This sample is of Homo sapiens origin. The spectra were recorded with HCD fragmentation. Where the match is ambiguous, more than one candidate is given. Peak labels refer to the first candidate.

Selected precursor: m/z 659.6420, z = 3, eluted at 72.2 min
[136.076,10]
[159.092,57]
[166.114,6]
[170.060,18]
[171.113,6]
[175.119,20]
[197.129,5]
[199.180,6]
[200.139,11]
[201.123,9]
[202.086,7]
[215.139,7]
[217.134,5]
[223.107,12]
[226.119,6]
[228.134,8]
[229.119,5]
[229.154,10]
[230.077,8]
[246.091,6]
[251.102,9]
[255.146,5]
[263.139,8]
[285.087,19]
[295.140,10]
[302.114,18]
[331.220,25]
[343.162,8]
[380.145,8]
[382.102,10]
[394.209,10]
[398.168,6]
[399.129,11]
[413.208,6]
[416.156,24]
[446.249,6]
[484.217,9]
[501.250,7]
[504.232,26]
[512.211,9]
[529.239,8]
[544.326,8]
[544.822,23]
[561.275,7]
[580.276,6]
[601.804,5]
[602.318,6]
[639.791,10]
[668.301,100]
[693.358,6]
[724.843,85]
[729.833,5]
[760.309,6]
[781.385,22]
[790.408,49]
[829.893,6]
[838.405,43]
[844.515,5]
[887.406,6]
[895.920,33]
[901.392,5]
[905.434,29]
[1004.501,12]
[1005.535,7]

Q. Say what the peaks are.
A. 159.092 [immonium W]; 166.114 [y2(2+)]; 171.113 [internal IG]; 175.119 [y1]; 200.139 [internal NL-CO]; 201.123 [internal VT]; 228.134 [internal NL]; 230.077 [internal DN]; 302.114 [b2]; 331.220 [y2]; 343.162 [internal DNL]; 399.129 [b3-NH3]; 416.156 [b3]; 446.249 [y3]; 504.232 [y8(2+)]; 512.211 [b4-NH3]; 529.239 [b4]; 561.275 [y4]; 639.791 [y11(2+)]; 668.301 [y12(2+)]; 724.843 [y13(2+)]; 781.385 [y14(2+)]; 829.893 [y15-NH3(2+)]; 838.405 [y15(2+)]; 887.406 [y16-NH3(2+)]; 895.920 [y16(2+)]

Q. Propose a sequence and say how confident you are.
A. WDNLIGGVDMVTDDDRR - 0.99